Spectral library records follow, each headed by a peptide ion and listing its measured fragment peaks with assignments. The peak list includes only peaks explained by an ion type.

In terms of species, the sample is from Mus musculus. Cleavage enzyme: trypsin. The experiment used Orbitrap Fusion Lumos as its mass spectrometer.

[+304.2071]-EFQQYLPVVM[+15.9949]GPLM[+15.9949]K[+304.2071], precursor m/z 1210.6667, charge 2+
305.215 22 tag ion
406.262 17 a_1
434.257 62 b_1
451.321 45 y_1
534.357 28 y_2-CH4SO
581.325 24 b_2
681.391 15 a_3
709.384 53 b_3
744.493 23 y_4-CH4SO
801.514 43 y_5-CH4SO
808.491 15 y_4
837.444 73 b_4
865.512 15 y_5
948.549 32 y_6-CH4SO
972.515 28 a_5
1000.505 100 b_5
1047.622 24 y_7-CH4SO
1113.591 88 b_6
1243.745 40 y_9-CH4SO
How sure: 0.99

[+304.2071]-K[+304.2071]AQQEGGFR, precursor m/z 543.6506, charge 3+
120.080 34 F immonium
158.092 13 y_1-NH3
175.117 81 y_1
305.213 37 tag ion
436.229 100 y_4
565.271 19 y_5
693.330 20 y_6
737.514 20 b_1
808.551 22 b_2
821.387 22 y_7
892.425 62 y_8
936.610 30 b_3
1064.667 21 b_4
1193.713 23 b_5
1307.751 32 b_7
How sure: 0.99

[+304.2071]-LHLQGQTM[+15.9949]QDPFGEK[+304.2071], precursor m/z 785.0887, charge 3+
110.071 16 H immonium
245.128 9 internal PF
278.182 16 b_2++
305.214 32 tag ion
390.304 15 a_1
418.298 49 b_1
441.256 11 y_5++
451.320 72 y_1
527.365 10 a_2
555.358 60 b_2
580.362 17 y_2
637.384 84 y_3
668.441 33 b_3
796.500 52 b_4
853.523 20 b_5
881.506 100 y_5
953.581 12 a_6
981.580 33 b_6
996.528 17 y_6
1064.617 33 b_7-H2O
1082.628 16 b_7
1472.753 12 b_10
How sure: 0.99